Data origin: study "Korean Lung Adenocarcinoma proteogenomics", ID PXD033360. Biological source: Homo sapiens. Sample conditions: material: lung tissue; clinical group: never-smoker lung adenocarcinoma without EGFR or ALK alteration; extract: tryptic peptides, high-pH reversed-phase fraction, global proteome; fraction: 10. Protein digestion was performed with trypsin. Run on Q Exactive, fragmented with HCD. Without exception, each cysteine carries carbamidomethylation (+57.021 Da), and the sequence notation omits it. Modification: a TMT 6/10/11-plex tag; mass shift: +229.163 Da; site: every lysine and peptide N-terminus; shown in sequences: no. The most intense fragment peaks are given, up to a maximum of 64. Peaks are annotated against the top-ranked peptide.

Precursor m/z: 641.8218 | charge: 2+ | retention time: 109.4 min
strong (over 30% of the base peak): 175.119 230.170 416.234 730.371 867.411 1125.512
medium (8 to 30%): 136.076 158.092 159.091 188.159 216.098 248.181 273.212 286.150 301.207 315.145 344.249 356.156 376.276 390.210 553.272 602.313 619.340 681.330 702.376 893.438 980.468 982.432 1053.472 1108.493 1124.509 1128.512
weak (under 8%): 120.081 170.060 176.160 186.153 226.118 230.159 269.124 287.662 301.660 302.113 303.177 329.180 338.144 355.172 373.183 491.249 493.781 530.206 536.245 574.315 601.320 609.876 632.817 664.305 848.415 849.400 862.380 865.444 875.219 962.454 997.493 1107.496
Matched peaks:
mz,ion
175.119,y1
303.177,y2
390.210,y3
553.272,y4
681.330,y5
867.411,y6
982.432,y7
301.207,b1
416.234,b2
602.313,b3
730.371,b4
893.438,b5
980.468,b6
158.092,y1-NH3
286.150,y2-NH3
373.183,y3-NH3
536.245,y4-NH3
664.305,y5-NH3
849.400,y6-H2O
962.454,b6-H2O
273.212,a1
574.315,a3
702.376,a4
865.444,a5
632.817,parent-H2O 2+
216.098,int SQ
302.113,int DW
315.145,int WQ
136.076,immonium Y
159.091,immonium W
230.170,whole tag
Putative peptide: ADWQYSQR (near certain)
Modified residues: only the fixed ones; Calculated mass: 1281.6305 Da; Backbone bonds with an ion: 7 of 7; Source protein: Alpha/beta hydrolase domain-containing protein 17C (ABHD17C, Q6PCB6); Location: 95-102; Organism: Homo sapiens; Observed mass: 1281.629 Da